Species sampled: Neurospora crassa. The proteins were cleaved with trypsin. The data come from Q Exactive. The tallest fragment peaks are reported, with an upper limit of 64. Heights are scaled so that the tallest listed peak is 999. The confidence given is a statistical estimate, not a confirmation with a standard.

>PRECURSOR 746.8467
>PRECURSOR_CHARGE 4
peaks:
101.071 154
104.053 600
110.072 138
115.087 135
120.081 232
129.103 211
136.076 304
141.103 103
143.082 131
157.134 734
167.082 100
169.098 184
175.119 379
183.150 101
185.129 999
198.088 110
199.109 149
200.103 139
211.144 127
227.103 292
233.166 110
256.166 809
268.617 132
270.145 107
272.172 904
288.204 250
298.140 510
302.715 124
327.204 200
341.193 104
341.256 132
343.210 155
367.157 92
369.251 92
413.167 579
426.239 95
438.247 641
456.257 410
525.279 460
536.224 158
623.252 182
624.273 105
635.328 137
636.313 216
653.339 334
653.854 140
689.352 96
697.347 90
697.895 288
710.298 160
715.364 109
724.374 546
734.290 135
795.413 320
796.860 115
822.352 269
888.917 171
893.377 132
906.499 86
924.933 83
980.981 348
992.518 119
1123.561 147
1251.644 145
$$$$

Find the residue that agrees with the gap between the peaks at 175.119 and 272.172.
Difference 97.053, in line with proline (P) (residue mass 97.053).

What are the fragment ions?
175.12 → y1
272.17 → y2
536.22 → y4
268.62 → y4++
623.25 → y5
822.35 → y7
185.13 → b2
256.17 → b3
369.25 → b4
992.52 → b10
1123.56 → b11
1251.64 → b12
980.98 → b19++
341.19 → y3-H3PO4
438.25 → y4-H3PO4
525.28 → y5-H3PO4
653.34 → y6-H3PO4
734.29 → y6-NH3
367.16 → y6-H2O++
724.37 → y7-H3PO4
795.41 → y8-H3PO4
157.13 → a2
341.26 → a4
115.09 → internal AA-CO
141.10 → internal PA-CO
143.08 → internal AA
169.10 → internal PA
199.11 → internal EP-CO
200.10 → internal AQ
227.10 → internal EP
298.14 → internal PAE
327.20 → internal AALA
413.17 → internal PEAD
426.24 → internal KPAE
101.07 → imm Q
104.05 → imm M
110.07 → imm H

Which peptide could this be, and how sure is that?
  LAALATADHQMKPAEPEADMAAQSPS[+79.9663]PR	very high